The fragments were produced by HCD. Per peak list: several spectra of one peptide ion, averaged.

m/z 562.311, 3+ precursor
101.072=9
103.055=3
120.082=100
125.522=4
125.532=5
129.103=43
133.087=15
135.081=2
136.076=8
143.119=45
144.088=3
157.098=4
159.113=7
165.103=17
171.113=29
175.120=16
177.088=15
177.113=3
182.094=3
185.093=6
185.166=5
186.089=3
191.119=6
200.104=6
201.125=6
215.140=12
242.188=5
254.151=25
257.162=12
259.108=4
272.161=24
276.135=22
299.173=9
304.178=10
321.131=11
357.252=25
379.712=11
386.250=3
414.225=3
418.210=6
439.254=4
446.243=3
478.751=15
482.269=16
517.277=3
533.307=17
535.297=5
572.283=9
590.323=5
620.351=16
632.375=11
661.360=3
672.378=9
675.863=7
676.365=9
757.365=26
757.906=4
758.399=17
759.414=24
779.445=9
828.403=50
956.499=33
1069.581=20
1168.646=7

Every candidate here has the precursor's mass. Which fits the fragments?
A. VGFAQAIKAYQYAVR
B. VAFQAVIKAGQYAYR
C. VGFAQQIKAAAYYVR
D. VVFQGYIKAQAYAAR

B, i.e. VAFQAVIKAGQYAYR. Tally of matched b and y ions: 2 for A, 14 for B, 2 for C and 1 for D.

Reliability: secure
Assigned peaks: 175.120: y1, 572.283: y4, 757.365: y6, 828.403: y7, 956.499: y8, 478.751: y8++, 1069.581: y9, 535.297: y9++, 1168.646: y10, 620.351: y11++, 757.906: y13++, 171.113: b2, 446.243: b4, 517.277: b5, 675.863: y12-NH3++, 143.119: a2, 186.089: int(GQ), 200.104: int(QA), 242.188: int(IK), 257.162: int(KAG), 276.135: int(FQ), 299.173: int(QAV), 418.210: int(AFQA), 101.072: Q immonium, 120.082: F immonium, 136.076: Y immonium, 676.365: y12-NH3++ M+1